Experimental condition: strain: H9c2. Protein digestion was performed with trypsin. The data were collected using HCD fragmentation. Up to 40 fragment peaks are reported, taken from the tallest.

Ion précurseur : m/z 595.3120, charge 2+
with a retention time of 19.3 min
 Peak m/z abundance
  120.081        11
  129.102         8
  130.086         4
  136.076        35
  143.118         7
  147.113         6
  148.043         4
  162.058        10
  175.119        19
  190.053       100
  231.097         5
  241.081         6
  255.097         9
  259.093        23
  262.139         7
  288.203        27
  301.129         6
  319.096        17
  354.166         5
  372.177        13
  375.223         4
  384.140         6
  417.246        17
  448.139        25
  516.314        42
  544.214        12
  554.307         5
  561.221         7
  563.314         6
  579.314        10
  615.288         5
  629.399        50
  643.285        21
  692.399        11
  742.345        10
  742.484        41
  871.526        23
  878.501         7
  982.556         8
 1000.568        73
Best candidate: [Acetyl]-M[Oxidation]EELIVELR, 0.99
Modifications: acetylation on the N-terminus and oxidation on M1; Elemental formula: C51H88N12O18S; Calculated mass: 1188.6060 Da; Mass error: +2.9 ppm; Share of listed intensity explained: 75%; Backbone bonds with an ion: 8 of 8; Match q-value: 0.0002; Observed mass: 1188.609 Da
Annotation: y1 = 175.119, y2 = 288.203, y3 = 417.246, y4 = 516.314, y5 = 629.399, y6 = 742.484, y7 = 871.526, y8 = 1000.568, b1 = 190.053, b2 = 319.096, b3 = 448.139, b4 = 561.221, y8-H2O = 982.556, b2-CH4SO = 255.097, b3-CH4SO = 384.140, a1 = 162.058, precursor-CH4SO^2 = 563.314, int(EE-CO) = 231.097, int(EE-H2O) = 241.081, int(EE) = 259.093, int(EEL-H2O) = 354.166, int(EEL) = 372.177